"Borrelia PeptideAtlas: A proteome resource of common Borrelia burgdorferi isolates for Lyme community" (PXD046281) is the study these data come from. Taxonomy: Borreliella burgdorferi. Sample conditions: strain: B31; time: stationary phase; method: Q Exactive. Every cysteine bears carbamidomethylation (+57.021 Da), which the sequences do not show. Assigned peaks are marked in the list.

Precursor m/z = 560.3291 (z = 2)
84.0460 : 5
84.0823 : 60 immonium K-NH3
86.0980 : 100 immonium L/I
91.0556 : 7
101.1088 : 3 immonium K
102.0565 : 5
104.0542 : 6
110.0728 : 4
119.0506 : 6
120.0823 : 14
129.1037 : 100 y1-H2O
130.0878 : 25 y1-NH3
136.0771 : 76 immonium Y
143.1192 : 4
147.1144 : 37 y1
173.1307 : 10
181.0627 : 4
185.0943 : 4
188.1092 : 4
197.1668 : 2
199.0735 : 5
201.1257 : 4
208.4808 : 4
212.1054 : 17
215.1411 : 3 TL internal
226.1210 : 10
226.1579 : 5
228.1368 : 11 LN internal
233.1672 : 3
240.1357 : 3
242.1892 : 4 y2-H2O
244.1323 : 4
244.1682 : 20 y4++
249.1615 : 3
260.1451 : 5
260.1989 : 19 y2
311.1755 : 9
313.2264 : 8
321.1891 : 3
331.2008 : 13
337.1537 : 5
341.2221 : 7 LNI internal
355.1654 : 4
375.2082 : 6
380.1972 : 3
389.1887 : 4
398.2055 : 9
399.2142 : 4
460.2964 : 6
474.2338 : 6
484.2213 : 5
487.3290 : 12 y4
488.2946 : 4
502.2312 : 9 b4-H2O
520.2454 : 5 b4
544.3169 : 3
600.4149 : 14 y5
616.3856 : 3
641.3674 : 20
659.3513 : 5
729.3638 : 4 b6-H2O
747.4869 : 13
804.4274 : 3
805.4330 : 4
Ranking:
1. (ac)-VYNTLNILK (0.99)
Calculated monoisotopic mass: 1118.6336 Da | Precursor mass error: +9.0 ppm | Backbone bonds with an ion: 4 of 8